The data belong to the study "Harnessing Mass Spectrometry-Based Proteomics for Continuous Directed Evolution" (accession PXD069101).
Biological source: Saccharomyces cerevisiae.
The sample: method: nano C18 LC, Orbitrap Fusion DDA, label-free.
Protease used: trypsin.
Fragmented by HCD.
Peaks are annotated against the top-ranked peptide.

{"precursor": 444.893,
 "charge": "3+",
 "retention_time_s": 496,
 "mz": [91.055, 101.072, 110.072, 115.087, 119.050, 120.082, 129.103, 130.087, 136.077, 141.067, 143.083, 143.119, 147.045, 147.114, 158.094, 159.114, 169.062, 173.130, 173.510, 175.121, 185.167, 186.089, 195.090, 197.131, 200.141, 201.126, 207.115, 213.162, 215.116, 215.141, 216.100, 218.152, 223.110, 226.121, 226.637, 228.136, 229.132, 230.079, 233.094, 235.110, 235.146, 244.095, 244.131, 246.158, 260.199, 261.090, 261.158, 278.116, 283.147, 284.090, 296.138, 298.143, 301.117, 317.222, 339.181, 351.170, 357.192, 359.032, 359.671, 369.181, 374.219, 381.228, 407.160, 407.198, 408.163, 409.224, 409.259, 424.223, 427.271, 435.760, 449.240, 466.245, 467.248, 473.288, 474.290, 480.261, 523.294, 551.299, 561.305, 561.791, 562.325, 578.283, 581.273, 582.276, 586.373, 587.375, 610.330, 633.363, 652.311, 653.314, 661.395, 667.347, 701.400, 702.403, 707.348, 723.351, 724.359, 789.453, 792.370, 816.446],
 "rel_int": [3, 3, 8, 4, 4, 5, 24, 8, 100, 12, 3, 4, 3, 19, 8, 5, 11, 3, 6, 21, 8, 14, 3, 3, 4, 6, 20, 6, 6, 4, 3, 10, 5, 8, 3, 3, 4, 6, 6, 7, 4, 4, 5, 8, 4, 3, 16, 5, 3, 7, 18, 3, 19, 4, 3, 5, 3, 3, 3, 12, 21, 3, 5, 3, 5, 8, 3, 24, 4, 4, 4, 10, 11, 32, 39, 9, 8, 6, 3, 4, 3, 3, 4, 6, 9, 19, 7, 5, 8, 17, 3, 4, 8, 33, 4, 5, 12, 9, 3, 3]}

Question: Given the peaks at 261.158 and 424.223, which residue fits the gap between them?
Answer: The difference is 163.065, which corresponds to tyrosine (Y), residue mass 163.063.

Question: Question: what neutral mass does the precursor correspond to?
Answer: 1331.657 Da = 3 × (m/z − 1.00728).

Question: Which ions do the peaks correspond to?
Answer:
mz,ion
136.077,immonium Y
129.103,y1-18
424.223,y3
147.114,y1
296.138,b3
261.158,y2
141.067,b2-18
480.261,b5
130.087,y1-17
523.294,y4
409.224,b4
110.072,immonium H
610.330,y5
551.299,b6
244.131,y2-17
723.351,b8
244.095,int. ADG
667.347,y6
407.198,y3-17
381.228,a4
792.370,b9-18

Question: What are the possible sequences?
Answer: TGHIAADGSVYNK
Probability: 99%

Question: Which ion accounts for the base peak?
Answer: The signal at m/z 136.077 corresponds to immonium Y, namely the immonium ion of tyrosine.

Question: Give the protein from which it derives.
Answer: Hexokinase-1 (HXK1, P04806), residues 411 to 423.

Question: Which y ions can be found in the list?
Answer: y1, y2, y3, y4, y5 and y6.